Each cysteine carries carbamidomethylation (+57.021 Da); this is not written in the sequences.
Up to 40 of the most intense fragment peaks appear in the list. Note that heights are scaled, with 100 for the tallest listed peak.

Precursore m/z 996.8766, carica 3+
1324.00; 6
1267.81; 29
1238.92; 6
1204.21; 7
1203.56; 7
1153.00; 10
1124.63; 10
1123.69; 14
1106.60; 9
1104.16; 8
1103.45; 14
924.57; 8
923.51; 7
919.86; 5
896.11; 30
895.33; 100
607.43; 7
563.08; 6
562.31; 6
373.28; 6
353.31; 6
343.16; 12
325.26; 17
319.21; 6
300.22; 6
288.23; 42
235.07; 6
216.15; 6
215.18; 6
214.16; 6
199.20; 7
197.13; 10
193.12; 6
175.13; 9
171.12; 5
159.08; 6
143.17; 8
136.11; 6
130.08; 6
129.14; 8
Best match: LTQIGATVTEADPGVLTVVPPSWRPDLR
Confidence: 90%
Calculated monoisotopic mass: 2987.6080 Da
Cleavages seen: 8 of 27
Source protein: Phenylalanine--tRNA ligase beta subunit (pheT, I7G3K9)
Organism: Mycolicibacterium smegmatis
Observed mass: 2987.608 Da
Explained peaks: y1 (175.13), y2 (288.23), y9 (1123.69), y9++ (562.31), y16++ (895.33), y20++ (1103.45), y21++ (1153.00), y23++ (1238.92), y25++ (1324.00), b3 (343.16), y9-NH3 (1106.60), b2-H2O (197.13), b3-H2O (325.26), b19-H2O++ (924.57), imm(W) (159.08), y9 isotope (1124.63)

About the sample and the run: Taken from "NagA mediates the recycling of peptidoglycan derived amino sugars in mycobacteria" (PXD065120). Origin (species): Mycolicibacterium smegmatis. Experimental condition: material: whole cells; medium: Middlebrook 7H9; time: mid-exponential phase (OD600 0.8); genotype: wild type. Proteolysis was carried out with trypsin. Measured on Orbitrap Fusion. Fragment m/z values are accurate only to about 0.5.